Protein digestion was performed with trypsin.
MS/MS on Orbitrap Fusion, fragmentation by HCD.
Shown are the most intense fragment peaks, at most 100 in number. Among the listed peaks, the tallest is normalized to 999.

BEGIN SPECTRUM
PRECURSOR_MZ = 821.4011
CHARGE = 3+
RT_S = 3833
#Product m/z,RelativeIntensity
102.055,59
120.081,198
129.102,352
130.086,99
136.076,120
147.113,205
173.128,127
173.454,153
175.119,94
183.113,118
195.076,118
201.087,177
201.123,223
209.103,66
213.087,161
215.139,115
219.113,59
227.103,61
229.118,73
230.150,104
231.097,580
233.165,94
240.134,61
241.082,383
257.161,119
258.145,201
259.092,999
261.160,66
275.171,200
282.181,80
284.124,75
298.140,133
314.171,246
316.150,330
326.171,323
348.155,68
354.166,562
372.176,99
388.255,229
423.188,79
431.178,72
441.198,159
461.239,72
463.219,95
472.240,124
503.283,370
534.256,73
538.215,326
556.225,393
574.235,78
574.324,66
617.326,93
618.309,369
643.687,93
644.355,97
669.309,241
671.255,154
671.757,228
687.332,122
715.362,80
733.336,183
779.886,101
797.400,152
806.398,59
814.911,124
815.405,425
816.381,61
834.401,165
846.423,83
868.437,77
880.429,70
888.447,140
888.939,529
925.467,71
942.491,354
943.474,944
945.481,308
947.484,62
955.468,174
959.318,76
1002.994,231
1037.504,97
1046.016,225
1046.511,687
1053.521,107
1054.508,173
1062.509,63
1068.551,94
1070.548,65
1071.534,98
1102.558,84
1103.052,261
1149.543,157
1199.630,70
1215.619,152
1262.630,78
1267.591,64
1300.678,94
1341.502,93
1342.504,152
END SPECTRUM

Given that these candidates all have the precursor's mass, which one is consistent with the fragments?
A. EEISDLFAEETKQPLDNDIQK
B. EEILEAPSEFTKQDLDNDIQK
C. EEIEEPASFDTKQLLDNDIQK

A; EEISDLFAEETKQPLDNDIQK.

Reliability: almost certain, 99%
What each peak is: 147.113 = y_1+ +K; 275.171 = y_2+ +Q; 388.255 = y_3+ +I; 503.283 = y_4+ +D; 617.326 = y_5+ +N; 942.491 = y_8+ +PLD; 1070.548 = y_9+ +Q; 814.911 = y_14++; 888.447 = y_15++ +F; 1046.016 = y_18++ +SDL; 1102.558 = y_19++ +I; 259.092 = b_2+ +EE; 372.176 = b_3+ +I; 574.235 = b_5+ +SD; 129.102 = y_1-H2O+; 130.086 = y_1-NH3+; 257.161 = y_2-H2O+; 258.145 = y_2-NH3+; 925.467 = y_8-NH3+; 1053.521 = y_9-NH3+; 806.398 = y_14-NH3++; 1037.504 = y_18-NH3++; 241.082 = b_2-H2O+; 354.166 = b_3-H2O+; 441.198 = b_4-H2O+; 556.225 = b_5-H2O+; 669.309 = b_6-H2O+; 816.381 = b_7-H2O+; 1149.543 = b_20-H2O++; 102.055 = a_1+; 231.097 = a_2+; 815.405 = parent-H2O+++; 173.128 = int. IS-CO; 183.113 = int. IS-H2O; 201.087 = int. AE; 201.123 = int. IS; 219.113 = int. FA; 229.118 = int. DL; 230.150 = int. TK; 233.165 = int. LF-CO; 261.160 = int. LF; 298.140 = int. ISD-H2O; 316.150 = int. ISD; 326.171 = int. PLD; 348.155 = int. FAE; 431.178 = int. AEET; 461.239 = int. LFAE; 463.219 = int. SDLF; 120.081 = immonium F